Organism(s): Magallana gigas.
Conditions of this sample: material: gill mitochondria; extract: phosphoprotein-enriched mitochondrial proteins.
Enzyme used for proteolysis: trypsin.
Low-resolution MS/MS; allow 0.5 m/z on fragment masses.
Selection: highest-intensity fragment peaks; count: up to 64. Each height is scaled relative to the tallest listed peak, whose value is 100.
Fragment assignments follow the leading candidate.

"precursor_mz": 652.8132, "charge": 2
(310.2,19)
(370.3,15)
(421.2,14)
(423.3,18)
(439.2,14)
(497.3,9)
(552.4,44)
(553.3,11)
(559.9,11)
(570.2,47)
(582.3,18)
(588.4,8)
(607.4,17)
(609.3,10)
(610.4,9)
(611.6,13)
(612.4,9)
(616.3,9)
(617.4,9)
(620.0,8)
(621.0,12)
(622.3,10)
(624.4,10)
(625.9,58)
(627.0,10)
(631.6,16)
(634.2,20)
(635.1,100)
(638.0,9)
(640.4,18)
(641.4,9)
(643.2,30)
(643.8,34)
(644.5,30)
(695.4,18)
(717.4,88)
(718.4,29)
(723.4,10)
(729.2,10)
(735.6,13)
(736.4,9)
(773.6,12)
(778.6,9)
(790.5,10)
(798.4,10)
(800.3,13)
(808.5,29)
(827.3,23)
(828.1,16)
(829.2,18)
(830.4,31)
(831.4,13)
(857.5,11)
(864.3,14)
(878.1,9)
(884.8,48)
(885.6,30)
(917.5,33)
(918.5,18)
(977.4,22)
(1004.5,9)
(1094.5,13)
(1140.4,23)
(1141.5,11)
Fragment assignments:
310.2,y2
423.3,y3
559.9,y10^2
570.2,y4
643.8,precursor-H2O^2
717.4,y5
718.4,y5+i
830.4,y6
831.4,y6+i
864.3,b9-H2O
917.5,y7
918.5,y7+i
977.4,b10-H2O
1004.5,y8
1140.4,b11-H2O
1141.5,b11-H2O+i
Suggested sequence: EGGGSSLFM[Oxidation]LYK
Confidence: 99%
Modifications: oxidation on M9; Elemental formula: C58H89N13O19S; Calculated monoisotopic mass: 1303.6118 Da; Precursor error: +0.0 ppm; Matched intensity: 33%; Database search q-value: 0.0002; Neutral mass: 1303.612 Da; Order not shown by the fragments: E1-G2, Y11-K12